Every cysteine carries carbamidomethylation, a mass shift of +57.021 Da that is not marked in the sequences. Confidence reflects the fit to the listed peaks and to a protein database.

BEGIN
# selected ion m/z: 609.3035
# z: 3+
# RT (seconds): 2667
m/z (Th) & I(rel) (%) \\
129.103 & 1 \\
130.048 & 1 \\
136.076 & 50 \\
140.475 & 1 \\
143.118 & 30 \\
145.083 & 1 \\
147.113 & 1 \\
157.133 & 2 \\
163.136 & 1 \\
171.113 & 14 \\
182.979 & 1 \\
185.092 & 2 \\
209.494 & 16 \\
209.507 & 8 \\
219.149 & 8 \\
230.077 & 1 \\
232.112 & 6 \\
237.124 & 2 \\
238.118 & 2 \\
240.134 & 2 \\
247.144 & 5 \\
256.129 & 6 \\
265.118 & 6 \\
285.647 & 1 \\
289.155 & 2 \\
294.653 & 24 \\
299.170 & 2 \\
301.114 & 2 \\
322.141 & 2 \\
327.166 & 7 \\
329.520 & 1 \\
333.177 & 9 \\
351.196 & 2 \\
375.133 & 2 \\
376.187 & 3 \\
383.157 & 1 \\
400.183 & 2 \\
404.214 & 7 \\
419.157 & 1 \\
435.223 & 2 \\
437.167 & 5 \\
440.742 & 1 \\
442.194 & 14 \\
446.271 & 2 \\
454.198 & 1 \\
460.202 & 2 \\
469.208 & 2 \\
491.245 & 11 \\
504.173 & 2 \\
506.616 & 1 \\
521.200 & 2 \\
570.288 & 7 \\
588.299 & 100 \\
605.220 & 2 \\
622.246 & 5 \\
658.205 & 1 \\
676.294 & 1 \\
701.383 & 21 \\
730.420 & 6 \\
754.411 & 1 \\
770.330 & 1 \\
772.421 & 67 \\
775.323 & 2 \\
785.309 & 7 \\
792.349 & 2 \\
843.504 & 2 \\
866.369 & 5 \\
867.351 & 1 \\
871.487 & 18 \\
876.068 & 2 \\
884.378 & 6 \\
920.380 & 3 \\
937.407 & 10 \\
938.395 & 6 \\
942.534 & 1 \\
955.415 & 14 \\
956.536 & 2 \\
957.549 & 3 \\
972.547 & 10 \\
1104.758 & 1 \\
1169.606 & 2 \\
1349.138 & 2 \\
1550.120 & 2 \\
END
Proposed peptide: GLYTGYDNAVALPSAADK (0.99)
Formula: C81H124N20O28
Precursor error: -0.4 ppm
Explained intensity: 78%
Species: Synechocystis sp.
Peaks accounted for: y6 = 588.299; y8 = 772.421; imm. Y = 136.076; a2 = 143.118; y6^2 = 294.653; y7 = 701.383; y9 = 871.487; b2 = 171.113; b9 = 955.415; internal-PSAAD = 442.194; y5 = 491.245; b9-H2O = 937.407; y3 = 333.177; y4 = 404.214; internal-PSAA = 327.166; y6-H2O = 570.288; b9-NH3 = 938.395; b8 = 884.378; internal-YT = 265.118; internal-PSA = 256.129; b8-H2O = 866.369; internal-TGYD = 437.167; internal-DNA = 301.114; y7^2 = 351.196; internal-PSA-H2O = 238.118; y5-H2O^2 = 237.124; internal-YTG = 322.141; b4 = 435.223; internal-DNAV = 400.183; internal-PS = 185.092; y8-H2O = 754.411; internal-DN = 230.077; b8-NH3 = 867.351; y1 = 147.113; y10 = 942.534; b7 = 770.330; y1-H2O = 129.103; y6-H2O^2 = 285.647
Further peaks fit a co-eluting peptide: FVELGQVSAIR (2+), giving b2 = 247.144; b3 = 376.187; y4 = 446.271; y7 = 730.420; y8 = 843.504; y9 = 972.547

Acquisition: Sample: Synechocystis sp. PCC 6803 substr. GT-I. Enzyme: trypsin. The spectra come from Q Exactive HF, and fragmentation was by HCD.